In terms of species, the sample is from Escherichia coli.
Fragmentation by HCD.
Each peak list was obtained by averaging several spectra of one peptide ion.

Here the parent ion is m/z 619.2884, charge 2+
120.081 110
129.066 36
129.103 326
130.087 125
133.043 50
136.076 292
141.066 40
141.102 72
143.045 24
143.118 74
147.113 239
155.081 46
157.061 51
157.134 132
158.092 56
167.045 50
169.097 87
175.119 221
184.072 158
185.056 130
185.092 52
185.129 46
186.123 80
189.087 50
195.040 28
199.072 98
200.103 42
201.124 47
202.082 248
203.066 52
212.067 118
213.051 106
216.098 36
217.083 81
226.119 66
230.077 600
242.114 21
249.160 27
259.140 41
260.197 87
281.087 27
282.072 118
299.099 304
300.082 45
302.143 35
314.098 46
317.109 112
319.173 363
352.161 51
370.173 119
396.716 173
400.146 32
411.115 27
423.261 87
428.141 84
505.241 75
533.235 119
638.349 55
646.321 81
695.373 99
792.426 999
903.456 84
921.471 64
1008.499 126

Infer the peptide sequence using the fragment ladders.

Taking the precursor at m/z 619.2884 with its charge of 2+, we get a neutral mass of 1236.562 Da.

Series: y; read from: C-terminus; start: water plus a proton (19.018):
y1 147.113: +128.095 = K
y2 260.197: +113.084 = L/I
y3 423.261: +163.064 = Y
y5 638.349: +215.088 = a gap that could be N + T, or Q + S
y6 695.373: +57.024 = G
y7 792.426: +97.053 = P
y8 921.471: +129.045 = E
y9 1008.499: +87.028 = S
Going from the last y ion to the whole peptide (MH+): 229.07 = a gap that could be D + N

b fragments, read from the N-terminus, starting with one proton (1.007):
b2 230.077: +229.070 = a gap that could be D + N
b3 317.109: +87.032 = S

Result: <229.070>SEPG<215.088>YLK, incomplete where a mass is shown. Any L could be I.

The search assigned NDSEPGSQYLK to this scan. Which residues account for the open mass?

229.070 = ND (calculated 229.070)
215.088 = SQ (calculated 215.091)
The whole peptide comes to 1236.562 Da, against 1236.562 measured.

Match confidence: 99%
Annotation: y1-H2O (129.103), y1-NH3 (130.087), imm. Y (136.076), y1 (147.113), internal PG (155.081), internal DS-H2O (185.056), internal SE-CO (189.087), internal SE-H2O (199.072), a2 (202.082), internal DS (203.066), b2-H2O (212.067), b2-NH3 (213.051), internal SQ (216.098), internal SE (217.083), b2 (230.077), internal PGS (242.114), y2 (260.197), b3-H2O (299.099), b3-NH3 (300.082), b3 (317.109), internal PGSQ (370.173), y7^2+ (396.716), y3 (423.261), b4-H2O (428.141), internal PGSQY (533.235), y5 (638.349), internal PGSQYL (646.321), y6 (695.373), y7 (792.426), y8-H2O (903.456), y8 (921.471), y9 (1008.499)